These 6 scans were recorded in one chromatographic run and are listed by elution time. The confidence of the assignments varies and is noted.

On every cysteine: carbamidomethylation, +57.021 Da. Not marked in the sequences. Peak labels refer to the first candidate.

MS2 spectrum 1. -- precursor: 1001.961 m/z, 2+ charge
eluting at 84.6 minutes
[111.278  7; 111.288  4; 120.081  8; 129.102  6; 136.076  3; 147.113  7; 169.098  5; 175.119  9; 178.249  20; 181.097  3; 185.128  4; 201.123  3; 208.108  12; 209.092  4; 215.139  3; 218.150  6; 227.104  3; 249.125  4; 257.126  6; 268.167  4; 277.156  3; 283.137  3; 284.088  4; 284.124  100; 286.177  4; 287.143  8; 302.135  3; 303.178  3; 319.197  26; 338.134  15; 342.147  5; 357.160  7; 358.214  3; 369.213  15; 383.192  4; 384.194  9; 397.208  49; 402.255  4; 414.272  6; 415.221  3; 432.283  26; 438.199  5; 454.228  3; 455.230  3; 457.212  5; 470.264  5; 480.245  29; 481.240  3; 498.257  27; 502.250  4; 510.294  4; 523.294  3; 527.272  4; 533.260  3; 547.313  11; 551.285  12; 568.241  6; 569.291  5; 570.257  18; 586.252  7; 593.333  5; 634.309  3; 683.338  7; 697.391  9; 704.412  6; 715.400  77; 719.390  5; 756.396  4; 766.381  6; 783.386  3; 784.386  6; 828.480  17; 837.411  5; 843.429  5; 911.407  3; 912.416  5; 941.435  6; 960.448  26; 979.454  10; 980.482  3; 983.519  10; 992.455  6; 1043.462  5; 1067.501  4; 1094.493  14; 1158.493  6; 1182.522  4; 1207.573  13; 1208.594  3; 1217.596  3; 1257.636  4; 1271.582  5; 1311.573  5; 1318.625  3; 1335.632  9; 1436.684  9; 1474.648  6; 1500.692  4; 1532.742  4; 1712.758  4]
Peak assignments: y1 +R at 175.119, y2 +Q at 303.178, y6 at 783.386, y7 +E at 912.416, y8 +M at 1043.462, y9 +D at 1158.493, y10 +L at 1271.582, y12 +TQ at 1500.692, y6-CH4SO at 719.390, y9-CH4SO at 1094.493, y10-CH4SO at 1207.573, y11-CH4SO at 1335.632, y12-CH4SO at 1436.684, b2-H2O at 208.108, b2-NH3 at 209.092, b3-NH3 at 338.134, b5-NH3 at 586.252, b8-H2O at 941.435, parent-H2O++ at 992.455, F immonium at 120.081, y6 13C at 784.386
Hits:
- QPEFTQLDMEM[Oxidation]SFVQR at M+1, probability 90%
Calculated mass: 2000.8972 Da | Explained intensity: 17% | Cleavages seen: 8 of 15

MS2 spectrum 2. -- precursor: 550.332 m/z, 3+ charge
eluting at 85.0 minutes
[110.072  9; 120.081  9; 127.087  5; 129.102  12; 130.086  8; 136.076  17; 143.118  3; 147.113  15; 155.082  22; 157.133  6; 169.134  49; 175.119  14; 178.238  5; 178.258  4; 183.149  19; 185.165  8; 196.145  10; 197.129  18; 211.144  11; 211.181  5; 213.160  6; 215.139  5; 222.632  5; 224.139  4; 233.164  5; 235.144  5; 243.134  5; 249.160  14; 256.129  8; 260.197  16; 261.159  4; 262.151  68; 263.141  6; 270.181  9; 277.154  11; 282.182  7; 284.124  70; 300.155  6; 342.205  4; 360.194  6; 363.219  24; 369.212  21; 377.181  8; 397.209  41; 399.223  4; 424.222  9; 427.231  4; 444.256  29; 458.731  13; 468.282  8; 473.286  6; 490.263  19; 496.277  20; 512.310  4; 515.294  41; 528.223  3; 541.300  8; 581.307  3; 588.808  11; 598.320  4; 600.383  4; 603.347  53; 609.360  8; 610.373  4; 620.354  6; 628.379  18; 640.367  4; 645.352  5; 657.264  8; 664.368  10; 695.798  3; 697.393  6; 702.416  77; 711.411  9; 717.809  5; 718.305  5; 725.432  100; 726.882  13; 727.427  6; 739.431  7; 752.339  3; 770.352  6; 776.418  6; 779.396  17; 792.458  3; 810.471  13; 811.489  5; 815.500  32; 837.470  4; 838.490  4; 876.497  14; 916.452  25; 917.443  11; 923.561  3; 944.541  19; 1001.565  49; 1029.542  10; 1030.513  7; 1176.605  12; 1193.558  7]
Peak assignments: y1 +R at 175.119, y4 +PAT at 444.256, y4++ at 222.632, y5 +A at 515.294, y6 +I at 628.379, y7 +P at 725.432, y7++ at 363.219, y13++ at 640.367, b3 +VGI at 270.181, b8 at 739.431, b9 +A at 810.471, b10 +I at 923.561, y4-NH3 at 427.231, y6-H2O at 610.373, b9-H2O at 792.458, a2 at 129.102, int(AIP) at 282.182, int(VLE) at 342.205
Hits:
- VGIVLEAGAIPIAPATR at M+1, probability 99%
Calculated mass: 1646.9719 Da | Explained intensity: 22% | Cleavages seen: 9 of 16

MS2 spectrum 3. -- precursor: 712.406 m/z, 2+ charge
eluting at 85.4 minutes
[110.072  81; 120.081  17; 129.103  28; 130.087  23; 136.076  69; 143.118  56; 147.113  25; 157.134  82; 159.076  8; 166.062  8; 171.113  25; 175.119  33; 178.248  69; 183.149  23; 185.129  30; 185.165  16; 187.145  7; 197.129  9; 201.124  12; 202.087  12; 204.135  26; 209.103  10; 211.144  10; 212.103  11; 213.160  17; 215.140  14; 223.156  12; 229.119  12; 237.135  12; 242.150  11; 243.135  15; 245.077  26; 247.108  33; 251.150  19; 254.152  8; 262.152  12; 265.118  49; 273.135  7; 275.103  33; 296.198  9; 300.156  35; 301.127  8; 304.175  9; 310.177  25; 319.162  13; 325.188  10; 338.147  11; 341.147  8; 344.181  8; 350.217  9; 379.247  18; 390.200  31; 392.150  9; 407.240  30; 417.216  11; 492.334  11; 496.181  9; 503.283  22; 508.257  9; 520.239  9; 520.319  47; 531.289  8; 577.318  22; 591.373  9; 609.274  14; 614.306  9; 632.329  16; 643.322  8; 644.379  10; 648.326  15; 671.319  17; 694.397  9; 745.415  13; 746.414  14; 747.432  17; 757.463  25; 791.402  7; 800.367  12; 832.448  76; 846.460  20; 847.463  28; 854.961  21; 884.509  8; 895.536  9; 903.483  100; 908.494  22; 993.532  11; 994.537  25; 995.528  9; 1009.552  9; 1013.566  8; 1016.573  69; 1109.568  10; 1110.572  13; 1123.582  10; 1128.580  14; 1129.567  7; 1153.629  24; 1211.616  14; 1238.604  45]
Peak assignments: y1 +R at 175.119, y6 at 832.448, y7 +A at 903.483, y8 +L at 1016.573, y9 +H at 1153.629, y9++ at 577.318, b2 +GL at 171.113, b4 +VH at 407.240, b5 +L at 520.319, a2 at 143.118, a4 at 379.247, int(PNL) at 325.188, int(LVH) at 350.217, H immonium at 110.072, F immonium at 120.081
Hits:
- GLVHLAPNLFWR at M+1, probability 99%
Calculated mass: 1421.7932 Da | Explained intensity: 29% | Cleavages seen: 6 of 11

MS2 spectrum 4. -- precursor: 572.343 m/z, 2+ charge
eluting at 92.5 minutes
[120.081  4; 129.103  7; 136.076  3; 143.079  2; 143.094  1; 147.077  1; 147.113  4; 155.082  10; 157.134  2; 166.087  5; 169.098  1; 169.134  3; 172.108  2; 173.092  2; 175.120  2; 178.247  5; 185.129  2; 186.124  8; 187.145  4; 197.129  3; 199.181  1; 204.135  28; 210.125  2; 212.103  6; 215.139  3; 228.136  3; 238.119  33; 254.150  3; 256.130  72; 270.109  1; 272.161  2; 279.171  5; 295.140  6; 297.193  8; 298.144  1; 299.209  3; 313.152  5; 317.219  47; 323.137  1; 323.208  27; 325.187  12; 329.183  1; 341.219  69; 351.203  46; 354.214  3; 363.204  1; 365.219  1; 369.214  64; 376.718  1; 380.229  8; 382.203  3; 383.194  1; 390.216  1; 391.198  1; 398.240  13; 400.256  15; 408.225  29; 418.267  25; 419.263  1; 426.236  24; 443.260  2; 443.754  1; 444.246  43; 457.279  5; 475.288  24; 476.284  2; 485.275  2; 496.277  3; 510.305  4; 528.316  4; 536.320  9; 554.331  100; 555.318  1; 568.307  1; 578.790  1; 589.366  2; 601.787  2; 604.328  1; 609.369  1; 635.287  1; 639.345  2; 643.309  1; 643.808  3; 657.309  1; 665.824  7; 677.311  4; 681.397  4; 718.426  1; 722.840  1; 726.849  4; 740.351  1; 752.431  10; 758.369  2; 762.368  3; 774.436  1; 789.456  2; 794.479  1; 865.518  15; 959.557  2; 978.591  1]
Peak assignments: y1 +F at 166.087, y2 +L at 279.171, y7 at 774.436, y9 +GK at 959.557, b2 +LA at 185.129, b7 at 639.345, b8 +L at 752.431, b8++ at 376.718, b9 +L at 865.518, b10 +L at 978.591, y8-NH3++ at 443.260, b6-NH3++ at 254.150, a2 at 157.134, F immonium at 120.081
Hits:
- LAGKPGDLLLF, probability 45%

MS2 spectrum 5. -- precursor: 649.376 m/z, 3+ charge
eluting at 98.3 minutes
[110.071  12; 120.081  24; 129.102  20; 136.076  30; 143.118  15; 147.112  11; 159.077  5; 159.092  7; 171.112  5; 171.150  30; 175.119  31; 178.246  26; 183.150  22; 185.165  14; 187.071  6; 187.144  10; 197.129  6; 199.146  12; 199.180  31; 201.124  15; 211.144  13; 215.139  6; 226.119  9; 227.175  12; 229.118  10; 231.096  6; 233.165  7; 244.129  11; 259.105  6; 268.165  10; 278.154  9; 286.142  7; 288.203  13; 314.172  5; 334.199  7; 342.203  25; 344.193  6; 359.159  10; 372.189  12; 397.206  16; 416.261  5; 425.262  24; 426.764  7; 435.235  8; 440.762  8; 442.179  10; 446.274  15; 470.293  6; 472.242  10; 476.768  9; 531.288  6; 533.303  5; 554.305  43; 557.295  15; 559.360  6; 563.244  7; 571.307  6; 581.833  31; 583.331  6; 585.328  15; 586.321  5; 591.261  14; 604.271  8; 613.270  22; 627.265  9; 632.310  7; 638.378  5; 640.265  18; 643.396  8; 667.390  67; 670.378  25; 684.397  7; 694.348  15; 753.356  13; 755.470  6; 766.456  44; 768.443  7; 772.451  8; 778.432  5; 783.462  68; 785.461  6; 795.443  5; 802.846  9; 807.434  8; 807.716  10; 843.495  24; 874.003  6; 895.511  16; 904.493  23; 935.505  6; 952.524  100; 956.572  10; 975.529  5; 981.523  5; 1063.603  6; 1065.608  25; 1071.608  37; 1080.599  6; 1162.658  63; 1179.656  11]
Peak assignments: y1 +R at 175.119, y2 +L at 288.203, y3 +H at 425.262, y4 +E at 554.305, y5 +L at 667.390, y5++ at 334.199, y6 +V at 766.456, y7 +E at 895.511, y8 +G at 952.524, y8++ at 476.768, y9 +L at 1065.608, y9++ at 533.303, y10 +P at 1162.658, y10++ at 581.833, y11++ +L at 638.378, y15++ at 874.003, b2 +VV at 199.146, b3 +D at 314.172, b5 +KD at 557.295, b6 +L at 670.378, b7 +L at 783.462, b8++ +P at 440.762, b11 +LGE at 1179.656, y8-NH3 at 935.505, a2 at 171.150, a7 at 755.470, int(LG-CO) at 143.118, int(GE-CO) at 159.077, int(LG) at 171.112, int(LP-CO) at 183.150, int(GE) at 187.071, int(LL-CO) at 199.180, int(DL-CO) at 201.124, int(LP) at 211.144, int(LL) at 227.175, int(DL) at 229.118, int(DK) at 244.129, int(PLG) at 268.165, int(GEV) at 286.142, int(DLL) at 342.203, int(DKD) at 359.159, int(PLGE) at 397.206, int(DKDL) at 472.242, H immonium at 110.071
Hits:
- VVDKDLLPLGEVLEHLR at M+1, probability 99%
Calculated mass: 1944.1044 Da | Explained intensity: 60% | Cleavages seen: 14 of 16

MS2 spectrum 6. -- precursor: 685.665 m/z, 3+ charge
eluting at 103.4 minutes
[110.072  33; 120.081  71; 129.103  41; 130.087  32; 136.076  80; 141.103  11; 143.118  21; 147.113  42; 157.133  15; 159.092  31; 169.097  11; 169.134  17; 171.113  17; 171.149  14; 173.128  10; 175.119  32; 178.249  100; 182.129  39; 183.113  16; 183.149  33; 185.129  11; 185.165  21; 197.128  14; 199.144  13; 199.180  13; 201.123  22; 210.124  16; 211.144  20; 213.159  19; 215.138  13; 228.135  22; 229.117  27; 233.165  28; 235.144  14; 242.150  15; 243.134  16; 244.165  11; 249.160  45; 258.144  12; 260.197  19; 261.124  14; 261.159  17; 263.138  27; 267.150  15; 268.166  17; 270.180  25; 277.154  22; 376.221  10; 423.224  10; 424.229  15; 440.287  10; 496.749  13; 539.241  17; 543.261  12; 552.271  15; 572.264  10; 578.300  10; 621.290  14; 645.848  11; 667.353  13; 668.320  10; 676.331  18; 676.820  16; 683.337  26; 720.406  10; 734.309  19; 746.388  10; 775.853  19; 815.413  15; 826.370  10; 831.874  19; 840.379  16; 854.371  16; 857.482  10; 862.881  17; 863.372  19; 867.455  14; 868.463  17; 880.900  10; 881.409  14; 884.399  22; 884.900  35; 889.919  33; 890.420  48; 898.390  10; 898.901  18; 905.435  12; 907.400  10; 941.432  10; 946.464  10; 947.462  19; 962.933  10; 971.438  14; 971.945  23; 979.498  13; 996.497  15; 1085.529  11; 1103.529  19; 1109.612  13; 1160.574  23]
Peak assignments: y1 +K at 147.113, y2 +I at 260.197, y15++ at 775.853, y16++ +E at 840.379, y17++ +V at 889.919, y18++ +Y at 971.438, b2 +LY at 277.154, b3 +V at 376.221, y1-H2O at 129.103, y1-NH3 at 130.087, y4-NH3++ at 201.123, y16-NH3++ at 831.874, y17-H2O++ at 880.900, y17-NH3++ at 881.409, y18-NH3++ at 962.933, a2 at 249.160, int(GIA) at 242.150, int(IGS) at 258.144, Y immonium at 136.076, y17++ 13C at 890.420, y18++ 13C at 971.945
Hits:
- LYVEGYGYGIAQDIGSAIK with a calcium ion in place of two protons (+37.947 Da) (unlocalised), probability 25%

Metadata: The biological material was derived from Moorella thermoacetica ATCC 39073. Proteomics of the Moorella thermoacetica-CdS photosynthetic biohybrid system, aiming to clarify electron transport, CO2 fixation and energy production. Sample conditions: strain: ATCC 39073. The peptides come from proteins digested with trypsin. Which instrument and fragmentation? Orbitrap Fusion Lumos and HCD.